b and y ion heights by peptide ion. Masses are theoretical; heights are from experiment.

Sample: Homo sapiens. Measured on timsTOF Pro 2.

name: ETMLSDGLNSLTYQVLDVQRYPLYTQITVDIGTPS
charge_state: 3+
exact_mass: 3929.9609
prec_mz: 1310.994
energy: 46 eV
peakList:
  361.172: 480  # y4
  474.256: 440  # y5
  475.222: 400  # b4
  589.283: 280  # y6
  688.351: 280  # y7
  789.399: 200  # y8
  847.387: 999  # b8
  1026.044: 480  # y18 2+
  1131.589: 500  # y11
  1132.565: 619  # b20 2+
  1214.097: 480  # b21 2+
  1262.623: 579  # b22 2+
  1400.697: 420  # b24 2+
  1571.792: 460  # b27 2+

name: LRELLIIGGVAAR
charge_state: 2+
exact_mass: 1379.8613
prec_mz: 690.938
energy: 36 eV
peakList:
  270.192: 478  # b2
  399.235: 999  # b3
  512.319: 478  # b4
  530.305: 217  # y6
  643.389: 217  # y7
  738.487: 261  # b6
  756.473: 217  # y8
  869.557: 500  # y9
  908.593: 630  # b8
  965.614: 934  # b9
  982.641: 217  # y10
  1111.683: 630  # y11
  1206.757: 217  # b12

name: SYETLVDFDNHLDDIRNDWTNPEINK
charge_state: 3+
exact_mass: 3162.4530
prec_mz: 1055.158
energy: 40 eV
peakList:
  380.145: 310  # b3
  594.277: 689  # b5
  600.335: 450  # y5
  693.345: 788  # b6
  990.482: 380  # y16 2+
  1105.017: 366  # y18 2+
  1178.551: 689  # y19 2+
  1236.065: 703  # y20 2+
  1282.570: 999  # b21 2+
  1285.599: 408  # y21 2+
  1392.665: 732  # y23 2+
  1457.186: 141  # y24 2+
  1549.681: 310  # b13

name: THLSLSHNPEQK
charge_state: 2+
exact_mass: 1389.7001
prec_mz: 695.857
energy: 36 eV
peakList:
  239.114: 999  # b2
  352.198: 724  # b3
  439.230: 500  # b4
  501.267: 475  # y4
  615.310: 300  # y5
  752.369: 575  # y6
  839.401: 724  # y7
  890.448: 287  # b8
  952.485: 300  # y8
  1039.517: 487  # y9
  1116.543: 275  # b10
  1152.601: 512  # y10

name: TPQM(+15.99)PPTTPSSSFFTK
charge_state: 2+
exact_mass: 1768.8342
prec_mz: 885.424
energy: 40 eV
peakList:
  327.166: 500  # b3
  395.229: 94  # y3
  474.202: 999  # b4
  571.254: 556  # b5
  629.329: 94  # y5
  716.361: 443  # y6
  769.355: 396  # b7
  870.403: 264  # b8
  900.446: 358  # y8
  1001.494: 650  # y9
  1102.542: 94  # y10
  1199.594: 519  # y11
  1296.647: 980  # y12

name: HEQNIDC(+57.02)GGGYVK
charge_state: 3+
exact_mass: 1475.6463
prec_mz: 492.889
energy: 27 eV
peakList:
  267.109: 142  # b2
  369.164: 142  # b6 2+
  395.167: 308  # b3
  409.245: 81  # y3
  466.266: 35  # y4
  509.210: 999  # b4
  523.287: 81  # y5
  580.309: 648  # y6
  622.294: 99  # b5
  737.321: 138  # b6
  740.340: 492  # y7
  855.367: 301  # y8
  897.352: 39  # b7
  1068.416: 35  # b10

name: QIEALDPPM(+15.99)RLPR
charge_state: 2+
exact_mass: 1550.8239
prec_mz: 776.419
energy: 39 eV
peakList:
  272.172: 444  # y2
  385.256: 999  # y3
  541.357: 777  # y4
  670.341: 144  # b6
  767.393: 966  # b7
  1011.482: 122  # b9
  1167.583: 133  # b10

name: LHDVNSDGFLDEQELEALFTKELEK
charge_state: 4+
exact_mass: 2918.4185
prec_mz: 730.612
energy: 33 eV
peakList:
  251.150: 565  # b2
  276.155: 977  # y2
  333.664: 966  # b6 2+
  366.177: 228  # b3
  389.239: 315  # y3
  465.246: 304  # b4
  504.292: 510  # y8 2+
  518.282: 293  # y4
  539.811: 434  # y9 2+
  579.289: 315  # b5
  604.332: 250  # y10 2+
  660.874: 130  # y11 2+
  666.321: 109  # b6
  725.395: 282  # y12 2+
  747.425: 239  # y6
  781.348: 510  # b7
  789.425: 608  # y13 2+
  838.369: 467  # b8
  853.946: 782  # y14 2+
  894.493: 456  # y7
  911.459: 999  # y15 2+
  968.002: 304  # y16 2+
  985.437: 445  # b9
  1007.577: 109  # y8
  1041.536: 141  # y17 2+
  1078.614: 423  # y9
  1098.521: 500  # b10
  1207.657: 141  # y10
  1213.548: 554  # b11
  1320.741: 141  # y11
  1449.784: 358  # y12

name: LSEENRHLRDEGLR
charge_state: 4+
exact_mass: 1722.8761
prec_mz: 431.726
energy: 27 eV
peakList:
  345.224: 833  # y3
  429.743: 404  # y7 2+
  433.709: 285  # b7 2+
  474.267: 714  # y4
  490.251: 999  # b8 2+
  498.273: 963  # y8 2+
  568.302: 797  # b9 2+
  589.294: 559  # y5
  633.345: 583  # y10 2+
  697.866: 262  # y11 2+
  718.847: 297  # b12 2+
  729.353: 321  # b6

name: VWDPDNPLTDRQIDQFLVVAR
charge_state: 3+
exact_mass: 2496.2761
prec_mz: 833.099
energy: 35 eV
peakList:
  286.155: 715  # b2
  345.224: 59  # y3
  401.182: 745  # b3
  416.756: 65  # y7 2+
  444.293: 65  # y4
  498.235: 278  # b4
  613.262: 236  # b5
  672.891: 77  # y11 2+
  704.445: 136  # y6
  727.305: 154  # b6
  780.928: 59  # y13 2+
  832.504: 130  # y7
  833.397: 337  # b14 2+
  885.997: 171  # y15 2+
  897.426: 59  # b15 2+
  943.018: 272  # y16 2+
  947.531: 71  # y8
  1000.532: 124  # y17 2+
  1049.058: 999  # y18 2+
  1060.615: 65  # y9
  1106.572: 916  # y19 2+
  1199.611: 242  # y20 2+
  1344.775: 148  # y11

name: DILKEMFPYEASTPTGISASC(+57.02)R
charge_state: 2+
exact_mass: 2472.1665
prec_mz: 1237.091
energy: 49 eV
peakList:
  335.150: 803  # y2
  422.182: 565  # y3
  580.251: 673  # y5
  599.340: 434  # b5
  730.380: 217  # b6
  877.449: 999  # b7
  948.457: 217  # y9
  974.502: 608  # b8
  1207.574: 239  # y12
  1337.645: 282  # b11
  1596.732: 282  # y15